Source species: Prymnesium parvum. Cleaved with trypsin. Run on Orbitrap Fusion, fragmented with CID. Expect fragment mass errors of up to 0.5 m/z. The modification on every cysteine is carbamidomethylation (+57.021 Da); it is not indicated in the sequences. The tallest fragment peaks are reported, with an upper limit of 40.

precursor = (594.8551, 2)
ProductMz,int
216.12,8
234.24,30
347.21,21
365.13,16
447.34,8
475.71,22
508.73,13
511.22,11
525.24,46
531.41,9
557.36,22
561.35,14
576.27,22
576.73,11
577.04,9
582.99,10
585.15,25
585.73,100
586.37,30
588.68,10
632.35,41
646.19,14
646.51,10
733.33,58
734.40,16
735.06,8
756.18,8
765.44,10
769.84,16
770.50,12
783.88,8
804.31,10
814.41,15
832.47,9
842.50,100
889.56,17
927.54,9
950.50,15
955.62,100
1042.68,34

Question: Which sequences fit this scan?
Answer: RQLYAPILSK (high)

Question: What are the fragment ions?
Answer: y2-H2O at 216.12, y2 at 234.24, y3 at 347.21, y5 at 557.36, b4 at 561.35, precursor-H2O(2+) at 585.73, b5 at 632.35, b7 at 842.50, b8 at 955.62, b9 at 1042.68

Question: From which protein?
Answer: Importin N-terminal domain-containing protein (AB1Y20_007671, A0AB34IY86), residues 429 to 438.

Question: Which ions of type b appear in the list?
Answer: b4, b5, b7, b8 and b9.

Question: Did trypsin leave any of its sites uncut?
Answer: 1, after R1.

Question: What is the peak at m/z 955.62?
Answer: The ion b8 gives the peak at m/z 955.62; it corresponds to the first 8 residues (RQLYAPIL), charge 1+.